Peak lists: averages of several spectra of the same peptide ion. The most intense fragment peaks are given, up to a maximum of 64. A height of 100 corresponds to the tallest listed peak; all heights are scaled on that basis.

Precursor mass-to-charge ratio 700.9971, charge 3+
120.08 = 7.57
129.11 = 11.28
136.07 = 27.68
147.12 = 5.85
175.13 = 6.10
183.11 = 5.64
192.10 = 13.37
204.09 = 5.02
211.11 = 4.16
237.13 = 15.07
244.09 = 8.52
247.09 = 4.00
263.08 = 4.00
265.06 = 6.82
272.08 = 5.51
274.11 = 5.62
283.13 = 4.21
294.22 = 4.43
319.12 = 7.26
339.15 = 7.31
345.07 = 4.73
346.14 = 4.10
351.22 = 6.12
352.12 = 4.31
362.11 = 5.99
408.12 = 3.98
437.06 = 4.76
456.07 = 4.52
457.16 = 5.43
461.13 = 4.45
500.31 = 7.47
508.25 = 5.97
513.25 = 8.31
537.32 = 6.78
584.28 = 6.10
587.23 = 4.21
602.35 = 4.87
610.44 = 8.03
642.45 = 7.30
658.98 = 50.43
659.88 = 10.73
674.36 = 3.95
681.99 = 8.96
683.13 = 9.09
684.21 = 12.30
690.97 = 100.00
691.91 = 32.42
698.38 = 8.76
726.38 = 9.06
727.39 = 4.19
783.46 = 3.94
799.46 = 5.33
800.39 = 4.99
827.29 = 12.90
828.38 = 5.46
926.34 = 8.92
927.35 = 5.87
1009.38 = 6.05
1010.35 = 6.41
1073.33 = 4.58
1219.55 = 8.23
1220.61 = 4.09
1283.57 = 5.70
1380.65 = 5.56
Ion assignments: 175.13 is y1, 319.12 is y3, 456.07 is y4, 513.25 is y5, 584.28 is y6, 698.38 is y7, 827.29 is y8, 926.34 is y9, 1073.33 is y10, 537.32 is y10²⁺, 1283.57 is y12, 642.45 is y12²⁺, 1380.65 is y13, 690.97 is y13²⁺, 726.38 is y14²⁺, 783.46 is y15²⁺, 265.06 is b2, 437.06 is b4, 681.99 is y13-H2O²⁺, 247.09 is b2-H2O, 362.11 is b3-H2O, 237.13 is a2, 136.07 is immonium Y, 828.38 is y8 13C, 927.35 is y9 13C
Interpretation: YTDGVNAPPLM[+15.9949]VENAGHSGR [99%]
PTMs: oxidation on M11; Formula: C88H137N27O31S

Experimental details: Source organism: Zea mays. Ions fragmented via HCD. Fragments were measured at unit resolution, so match them within 0.5 m/z.